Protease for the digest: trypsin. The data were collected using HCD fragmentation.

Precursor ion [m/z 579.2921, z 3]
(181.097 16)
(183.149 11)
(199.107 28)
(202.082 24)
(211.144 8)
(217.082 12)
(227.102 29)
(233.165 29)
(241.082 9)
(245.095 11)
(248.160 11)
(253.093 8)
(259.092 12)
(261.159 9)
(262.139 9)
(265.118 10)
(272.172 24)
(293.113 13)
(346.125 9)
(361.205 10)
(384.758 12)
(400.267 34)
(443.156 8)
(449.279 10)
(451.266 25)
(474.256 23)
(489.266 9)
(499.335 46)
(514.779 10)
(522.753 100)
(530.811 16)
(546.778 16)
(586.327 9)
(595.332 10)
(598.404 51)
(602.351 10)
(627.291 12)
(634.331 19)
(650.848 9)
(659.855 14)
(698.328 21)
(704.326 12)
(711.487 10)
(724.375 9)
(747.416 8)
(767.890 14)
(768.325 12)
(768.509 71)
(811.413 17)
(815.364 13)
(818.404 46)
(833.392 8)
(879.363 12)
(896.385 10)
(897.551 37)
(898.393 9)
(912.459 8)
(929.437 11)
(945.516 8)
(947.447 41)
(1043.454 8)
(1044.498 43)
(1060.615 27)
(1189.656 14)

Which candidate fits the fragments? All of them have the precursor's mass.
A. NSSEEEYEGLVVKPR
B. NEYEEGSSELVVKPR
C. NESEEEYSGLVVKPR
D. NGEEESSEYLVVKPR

A = NSSEEEYEGLVVKPR. Totals of matched b and y ions: 18 for A, 6 for B, 8 for C and 6 for D.

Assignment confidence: highly likely
Assigned peaks: 202.082 = b2, 272.172 = y2, 346.125 = int. SEE, 384.758 = y7++, 400.267 = y3, 449.279 = y8++, 499.335 = y4, 530.811 = y9++, 586.327 = y10-H2O++, 595.332 = y10++, 598.404 = y5, 650.848 = y11-H2O++, 659.855 = y11++, 711.487 = y6, 724.375 = y12++, 767.890 = y13++, 768.509 = y7, 811.413 = y14++, 897.551 = y8, 1060.615 = y9, 1189.656 = y10
Likely also present: IFQM[Oxidation]M[Oxidation]PETK [z=2] - 248.160 = y2, 261.159 = b2, 474.256 = y4, 768.325 = y6, 896.385 = y7, 1043.454 = y8